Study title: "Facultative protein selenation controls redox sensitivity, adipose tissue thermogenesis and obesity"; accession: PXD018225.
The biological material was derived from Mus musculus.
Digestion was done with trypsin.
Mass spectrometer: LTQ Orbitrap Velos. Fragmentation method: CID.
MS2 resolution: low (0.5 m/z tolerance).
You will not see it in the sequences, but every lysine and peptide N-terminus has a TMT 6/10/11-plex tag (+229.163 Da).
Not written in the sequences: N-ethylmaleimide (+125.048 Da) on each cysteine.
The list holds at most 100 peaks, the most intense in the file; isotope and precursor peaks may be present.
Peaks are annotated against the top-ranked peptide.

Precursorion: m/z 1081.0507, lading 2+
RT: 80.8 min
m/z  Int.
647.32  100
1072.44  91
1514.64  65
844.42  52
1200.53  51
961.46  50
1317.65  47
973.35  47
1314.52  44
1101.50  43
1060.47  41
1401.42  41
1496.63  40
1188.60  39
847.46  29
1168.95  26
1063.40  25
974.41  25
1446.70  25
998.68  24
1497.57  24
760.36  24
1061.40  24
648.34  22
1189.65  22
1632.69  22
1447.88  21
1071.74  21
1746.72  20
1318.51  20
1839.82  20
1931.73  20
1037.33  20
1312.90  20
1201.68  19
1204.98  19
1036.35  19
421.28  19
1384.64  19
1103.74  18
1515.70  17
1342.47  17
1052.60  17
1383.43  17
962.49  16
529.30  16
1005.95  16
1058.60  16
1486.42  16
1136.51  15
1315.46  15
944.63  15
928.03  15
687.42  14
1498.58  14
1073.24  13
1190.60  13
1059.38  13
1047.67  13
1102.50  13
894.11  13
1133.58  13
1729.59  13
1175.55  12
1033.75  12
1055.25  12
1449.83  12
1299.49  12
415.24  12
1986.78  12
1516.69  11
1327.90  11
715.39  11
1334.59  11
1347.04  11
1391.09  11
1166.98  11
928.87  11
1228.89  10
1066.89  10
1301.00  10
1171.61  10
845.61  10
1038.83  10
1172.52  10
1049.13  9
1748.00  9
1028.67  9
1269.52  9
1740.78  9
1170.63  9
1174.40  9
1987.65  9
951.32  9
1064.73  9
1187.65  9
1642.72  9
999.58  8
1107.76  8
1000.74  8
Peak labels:
ion	m/z
b2	415.24
y3	421.28
b3	529.30
y5	647.32
y5 M+1	648.34
a4	687.42
b4	715.39
y6	760.36
b5	844.42
b5 M+1	845.61
y7	847.46
y8	961.46
y8 M+1	962.49
b6	973.35
b6 M+1	974.41
y9	1060.47
y9 M+1	1061.40
prec-H2O^2+	1072.44
b7	1101.50
b7 M+1	1102.50
y10	1188.60
y10 M+1	1189.65
b8	1200.53
b8 M+1	1201.68
b9	1314.52
b9 M+1	1315.46
y11	1317.65
y11 M+1	1318.51
b10-NH3	1384.64
y12	1446.70
y12 M+1	1447.88
b11-H2O	1496.63
b11-H2O M+1	1497.57
b11	1514.64
b11 M+1	1515.70
y13	1632.69
b13	1740.78
y14	1746.72
b14	1839.82
b15	1986.78
b15 M+1	1987.65
Top candidate: GQNWEEQVNSLPEVFR
Confidence: confident, 99%
PTMs: only the fixed ones
Formula: C93[13C]4H146N25[15N]O30
Theoretical neutral mass: 2160.0803 Da
Backbone bonds with an ion: 13 of 15
Protein match: Protein-L-histidine N-pros-methyltransferase (Mettl9, Q9EPL4)
Taxon: Mus musculus
Neutral mass: 2160.087 Da